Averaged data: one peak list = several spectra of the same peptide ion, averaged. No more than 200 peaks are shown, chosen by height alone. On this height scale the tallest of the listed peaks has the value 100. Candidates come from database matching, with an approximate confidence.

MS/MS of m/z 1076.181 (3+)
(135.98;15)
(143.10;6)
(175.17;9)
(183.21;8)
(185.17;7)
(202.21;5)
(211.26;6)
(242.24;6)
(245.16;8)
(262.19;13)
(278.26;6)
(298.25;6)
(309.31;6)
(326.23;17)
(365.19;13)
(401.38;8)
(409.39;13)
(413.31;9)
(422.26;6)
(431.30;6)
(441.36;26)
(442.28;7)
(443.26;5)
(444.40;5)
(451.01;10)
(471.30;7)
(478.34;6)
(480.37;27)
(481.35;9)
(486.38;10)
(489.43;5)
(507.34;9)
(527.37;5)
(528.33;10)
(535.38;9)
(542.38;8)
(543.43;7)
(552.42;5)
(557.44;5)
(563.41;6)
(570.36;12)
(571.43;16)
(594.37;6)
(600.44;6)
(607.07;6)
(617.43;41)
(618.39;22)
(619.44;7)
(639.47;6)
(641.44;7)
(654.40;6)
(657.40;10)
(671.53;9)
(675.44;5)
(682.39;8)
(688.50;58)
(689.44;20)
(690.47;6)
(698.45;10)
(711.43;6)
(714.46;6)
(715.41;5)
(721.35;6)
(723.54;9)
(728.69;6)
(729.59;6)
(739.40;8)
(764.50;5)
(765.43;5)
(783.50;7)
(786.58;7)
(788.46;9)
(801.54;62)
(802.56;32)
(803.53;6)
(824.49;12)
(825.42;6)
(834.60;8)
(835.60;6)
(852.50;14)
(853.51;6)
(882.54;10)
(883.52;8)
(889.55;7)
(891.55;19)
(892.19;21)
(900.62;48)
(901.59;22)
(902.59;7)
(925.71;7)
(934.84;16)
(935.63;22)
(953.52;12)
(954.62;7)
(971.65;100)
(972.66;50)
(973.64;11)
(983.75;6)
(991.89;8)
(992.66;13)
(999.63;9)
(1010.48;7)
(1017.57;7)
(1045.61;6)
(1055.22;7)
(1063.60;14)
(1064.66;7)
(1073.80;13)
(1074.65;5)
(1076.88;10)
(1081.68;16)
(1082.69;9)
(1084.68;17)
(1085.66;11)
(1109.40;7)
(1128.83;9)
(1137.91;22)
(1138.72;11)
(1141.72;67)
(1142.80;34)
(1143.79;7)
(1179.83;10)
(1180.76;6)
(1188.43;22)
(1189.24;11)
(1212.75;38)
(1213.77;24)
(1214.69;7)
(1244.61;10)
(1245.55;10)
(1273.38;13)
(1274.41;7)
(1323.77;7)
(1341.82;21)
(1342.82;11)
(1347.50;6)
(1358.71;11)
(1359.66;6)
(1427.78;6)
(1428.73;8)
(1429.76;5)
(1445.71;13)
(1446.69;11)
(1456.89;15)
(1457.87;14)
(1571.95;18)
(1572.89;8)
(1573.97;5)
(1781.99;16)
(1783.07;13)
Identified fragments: y1+ +R (175.17), y2+ +S (262.19), y3+ +F (409.39), y4+ +A (480.37), y5+ +H (617.43), y5++ (309.31), y6+ +A (688.50), y7+ +I (801.54), y7++ (401.38), y8+ +V (900.62), y8++ (451.01), y9+ +A (971.65), y9++ (486.38), y10+ +I (1084.68), y11+ +G (1141.72), y11++ (571.43), y12+ +A (1212.75), y12++ (607.07), y13+ +E (1341.82), y14+ +D (1456.89), y15+ +D (1571.95), y17+ +PL (1781.99), y17++ (891.55), y20++ +YNS (1073.80), y22++ +GA (1137.91), y23++ +T (1188.43), y25++ +GL (1273.38), b5+ (535.38), b6+ +M(+15.99) (682.39), b7+ +G (739.40), b8+ +L (852.50), b9+ +T (953.52), b10+ +G (1010.48), b11+ +A (1081.68), b12+ +Y (1244.61), b13+ +N (1358.71), b14+ +S (1445.71), b14++ (723.54), y5-NH3+ (600.44), y7-H2O+ (783.50), y13-H2O+ (1323.77), b7-H2O+ (721.35), b11-H2O+ (1063.60), b14-H2O+ (1427.78), b14-NH3+ (1428.73), a5+ (507.34), a6+ (654.40), a7+ (711.43), a8+ or y24-H2O+++ (824.49), y17-H2O++ or y8-H2O+ (882.54), b22++ or y22-H2O++ (1128.83), y4+ 13C (481.35), y6+ 13C (689.44), y7+ 13C (802.56), b8+ 13C (853.51), y8+ 13C (901.59), y9+ 13C (972.66), b11+ 13C (1082.69), y10+ 13C (1085.66), y11+ 13C (1142.80), y13+ 13C (1342.82), b13+ 13C (1359.66), b14-NH3+ 13C (1429.76), b14+ 13C (1446.69), y14+ 13C (1457.87), y15+ 13C (1572.89), y17+ 13C (1783.07)
Top hit: LGFGC(+57.02)M(+15.99)GLTGAYNSPLDDEAGIAVIAHAFSR 99%
Mods: carbamidomethylation on C5 and oxidation on M6; Chemical formula: C141H216N38O45S2; Monoisotopic mass: 3225.5223 Da; Matched intensity: 63%; Stretches of unproven order: L1-C5, P15-L16

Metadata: In terms of species, the sample is from Zea mays. Ion dissociation was performed by HCD. MS2 resolution: low (0.5 m/z tolerance).